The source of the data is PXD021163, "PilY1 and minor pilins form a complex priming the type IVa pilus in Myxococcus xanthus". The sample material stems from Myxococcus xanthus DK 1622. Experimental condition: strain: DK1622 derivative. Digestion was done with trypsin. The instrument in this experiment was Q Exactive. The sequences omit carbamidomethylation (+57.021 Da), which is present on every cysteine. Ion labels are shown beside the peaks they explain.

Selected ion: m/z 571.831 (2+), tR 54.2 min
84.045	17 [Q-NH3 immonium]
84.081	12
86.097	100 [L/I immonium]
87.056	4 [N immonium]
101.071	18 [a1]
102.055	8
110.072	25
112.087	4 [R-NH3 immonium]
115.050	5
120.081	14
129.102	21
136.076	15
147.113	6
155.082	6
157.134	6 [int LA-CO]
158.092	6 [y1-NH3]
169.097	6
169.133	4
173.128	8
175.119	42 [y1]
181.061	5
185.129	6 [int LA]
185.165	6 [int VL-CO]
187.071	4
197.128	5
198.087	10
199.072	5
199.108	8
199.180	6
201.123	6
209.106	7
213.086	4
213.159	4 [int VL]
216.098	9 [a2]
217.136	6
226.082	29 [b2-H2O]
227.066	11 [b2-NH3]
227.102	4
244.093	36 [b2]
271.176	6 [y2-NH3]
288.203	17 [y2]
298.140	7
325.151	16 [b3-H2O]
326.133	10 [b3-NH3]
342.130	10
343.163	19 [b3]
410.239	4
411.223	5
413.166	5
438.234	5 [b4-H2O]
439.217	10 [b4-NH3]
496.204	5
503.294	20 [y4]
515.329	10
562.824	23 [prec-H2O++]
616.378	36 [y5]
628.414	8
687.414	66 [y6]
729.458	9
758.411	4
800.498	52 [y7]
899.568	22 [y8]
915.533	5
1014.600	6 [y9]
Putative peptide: QDVLAINTIR
How sure: very strong, 99%
Modifications: none
Elemental formula: C49H87N15O16
Bond coverage: 8 of 9
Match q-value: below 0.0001
Species: Myxococcus xanthus
Precursor neutral mass: 1141.647 Da
Order not shown by the fragments: N7-T8